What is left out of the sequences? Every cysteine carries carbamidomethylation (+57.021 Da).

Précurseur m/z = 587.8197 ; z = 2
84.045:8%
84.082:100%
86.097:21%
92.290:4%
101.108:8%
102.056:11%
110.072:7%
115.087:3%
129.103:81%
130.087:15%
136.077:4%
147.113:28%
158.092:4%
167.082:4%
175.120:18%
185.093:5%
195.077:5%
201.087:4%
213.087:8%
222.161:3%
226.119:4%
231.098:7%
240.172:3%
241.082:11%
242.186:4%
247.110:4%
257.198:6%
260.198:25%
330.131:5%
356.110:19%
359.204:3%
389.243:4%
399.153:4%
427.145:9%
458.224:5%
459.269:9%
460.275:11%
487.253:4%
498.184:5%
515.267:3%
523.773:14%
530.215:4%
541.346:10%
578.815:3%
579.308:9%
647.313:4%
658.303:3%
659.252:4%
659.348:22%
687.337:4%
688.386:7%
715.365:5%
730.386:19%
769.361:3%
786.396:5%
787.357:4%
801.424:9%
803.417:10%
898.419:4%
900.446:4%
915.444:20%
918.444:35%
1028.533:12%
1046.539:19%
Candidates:
#1 KKDDVEAELK | confident, 99%
Formula: C50H87N13O19
Monoisotopic mass: 1173.6241 Da
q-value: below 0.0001
Protein match: Probable 26S proteasome regulatory subunit p27 (FUG_LOCUS257781, A0A2H3FTL2)
Protein positions: 34-43
Organism: Gibberella zeae
Precursor neutral mass: 1173.625 Da
Order not fixed by the main ion series: V5-E6
Fragment assignments:
84.045:8% "immonium E-H2O"
84.082:100% "immonium K-NH3"
86.097:21% "immonium L/I"
92.290:4% "?"
101.108:8% "a1"
102.056:11% "immonium E"
110.072:7% "?"
115.087:3% "?"
129.103:81% "y1-H2O"
130.087:15% "y1-NH3"
136.077:4% "?"
147.113:28% "y1"
158.092:4% "?"
167.082:4% "?"
175.120:18% "?"
185.093:5% "?"
195.077:5% "?"
201.087:4% "?"
213.087:8% "?"
222.161:3% "?"
226.119:4% "?"
231.098:7% "?"
240.172:3% "b2-NH3"
241.082:11% "?"
242.186:4% "y2-H2O"
247.110:4% "?"
257.198:6% "b2"
260.198:25% "y2"
330.131:5% "DDV internal"
356.110:19% "?"
359.204:3% "?"
389.243:4% "y3"
399.153:4% "?"
427.145:9% "?"
458.224:5% "b8++"
459.269:9% "?"
460.275:11% "y4"
487.253:4% "b4"
498.184:5% "?"
515.267:3% "?"
523.773:14% "y9++"
530.215:4% "?"
541.346:10% "?"
578.815:3% "precursor-H2O++"
579.308:9% "precursor-NH3++"
647.313:4% "?"
658.303:3% "?"
659.252:4% "?"
659.348:22% "?"
687.337:4% "?"
688.386:7% "y6"
715.365:5% "b6"
730.386:19% "?"
769.361:3% "?"
786.396:5% "b7"
787.357:4% "?"
801.424:9% "?"
803.417:10% "y7"
898.419:4% "b8-NH3"
900.446:4% "?"
915.444:20% "b8"
918.444:35% "y8"
1028.533:12% "b9"
1046.539:19% "y9"

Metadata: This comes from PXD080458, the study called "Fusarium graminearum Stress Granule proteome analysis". This one is from Fusarium graminearum. Recorded for this sample: extract: stress granule-enriched fraction. Digestion was done with trypsin. Data were collected on Q Exactive.